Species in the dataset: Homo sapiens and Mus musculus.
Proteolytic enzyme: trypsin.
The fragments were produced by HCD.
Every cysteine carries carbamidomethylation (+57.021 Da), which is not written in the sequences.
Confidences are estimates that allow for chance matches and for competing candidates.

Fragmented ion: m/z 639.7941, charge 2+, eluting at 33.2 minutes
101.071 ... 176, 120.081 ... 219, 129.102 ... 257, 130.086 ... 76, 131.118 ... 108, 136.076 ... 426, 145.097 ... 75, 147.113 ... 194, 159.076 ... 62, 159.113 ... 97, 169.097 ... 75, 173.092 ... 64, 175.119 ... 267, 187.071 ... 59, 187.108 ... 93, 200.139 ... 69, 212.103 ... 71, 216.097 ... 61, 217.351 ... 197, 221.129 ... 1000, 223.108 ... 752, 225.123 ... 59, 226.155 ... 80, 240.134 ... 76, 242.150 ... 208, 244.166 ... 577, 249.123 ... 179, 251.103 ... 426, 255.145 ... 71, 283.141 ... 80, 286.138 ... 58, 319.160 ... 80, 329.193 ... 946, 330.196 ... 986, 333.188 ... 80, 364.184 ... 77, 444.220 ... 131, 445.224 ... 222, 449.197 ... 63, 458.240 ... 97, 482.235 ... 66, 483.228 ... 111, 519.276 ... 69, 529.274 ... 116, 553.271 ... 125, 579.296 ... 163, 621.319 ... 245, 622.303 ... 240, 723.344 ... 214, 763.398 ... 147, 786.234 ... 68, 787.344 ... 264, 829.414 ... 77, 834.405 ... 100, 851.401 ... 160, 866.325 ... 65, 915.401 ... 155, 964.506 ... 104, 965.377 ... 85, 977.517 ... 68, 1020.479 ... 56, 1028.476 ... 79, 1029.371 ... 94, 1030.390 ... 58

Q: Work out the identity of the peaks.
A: 175.119 = y1+, 333.188 = y3+, 553.271 = y5+, 787.344 = y7+, 915.401 = y8+, 1028.476 = y9+, 251.103 = b2+, 364.184 = b3+, 723.344 = y7-CH4SO+, 851.401 = y8-CH4SO+, 449.197 = y8-H2O++, 223.108 = a2+, 101.071 = Q immonium, 136.076 = Y immonium

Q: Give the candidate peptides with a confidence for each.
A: SYLQSM[+15.9949]GYSAR - 99%

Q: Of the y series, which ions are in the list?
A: y1, y3, y5, y7, y8 and y9.

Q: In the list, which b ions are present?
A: b2 and b3.